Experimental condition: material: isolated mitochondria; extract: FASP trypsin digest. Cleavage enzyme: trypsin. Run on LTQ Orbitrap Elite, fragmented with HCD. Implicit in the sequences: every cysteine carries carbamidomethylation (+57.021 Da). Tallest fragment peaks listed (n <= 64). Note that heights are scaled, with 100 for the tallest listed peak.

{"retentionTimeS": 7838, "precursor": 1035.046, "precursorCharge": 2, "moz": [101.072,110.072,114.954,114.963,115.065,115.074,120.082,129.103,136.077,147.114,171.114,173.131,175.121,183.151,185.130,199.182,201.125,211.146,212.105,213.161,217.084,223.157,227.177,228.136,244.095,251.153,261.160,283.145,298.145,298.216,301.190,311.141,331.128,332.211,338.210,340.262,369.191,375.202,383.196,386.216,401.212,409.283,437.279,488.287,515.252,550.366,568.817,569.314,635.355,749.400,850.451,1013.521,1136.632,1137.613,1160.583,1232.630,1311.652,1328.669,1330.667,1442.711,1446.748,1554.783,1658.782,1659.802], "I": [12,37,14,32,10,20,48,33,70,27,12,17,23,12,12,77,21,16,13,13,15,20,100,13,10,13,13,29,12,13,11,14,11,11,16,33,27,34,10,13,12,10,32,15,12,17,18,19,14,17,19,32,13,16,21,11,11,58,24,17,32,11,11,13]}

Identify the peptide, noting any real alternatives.
  LILASENPAFYTNFINNK (0.99)

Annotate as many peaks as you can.
120.08 is immonium F | 129.10 is y(1)-H2O | 136.08 is immonium Y | 147.11 is y(1) | 185.13 is int LA | 199.18 is a(2) | 212.11 is int NP | 217.08 is int SE | 227.18 is b(2) | 228.14 is int IN | 244.10 is int EN | 261.16 is y(2) | 283.15 is int FY-CO | 298.22 is int ILA | 311.14 is int FY | 331.13 is int SEN | 340.26 is b(3) | 375.20 is y(3) | 488.29 is y(4) | 635.36 is y(5) | 749.40 is y(6) | 850.45 is y(7) | 1013.52 is y(8) | 1160.58 is y(9) | 1311.65 is y(11)-NH3 | 1328.67 is y(11) | 1442.71 is y(12) | 1658.78 is y(14)

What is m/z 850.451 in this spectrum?
The peak at m/z 850.451 belongs to y(7), i.e. the last 7 residues (TNFINNK), charge 1+.

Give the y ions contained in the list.
y1, y2, y3, y4, y5, y6, y7, y8, y9, y11, y12 and y14.

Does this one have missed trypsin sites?
Zero.

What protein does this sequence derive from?
GDP-Man:Man(3)GlcNAc(2)-PP-Dol alpha-1,2-mannosyltransferase (ALG11, Q59S72), residues 62 to 79.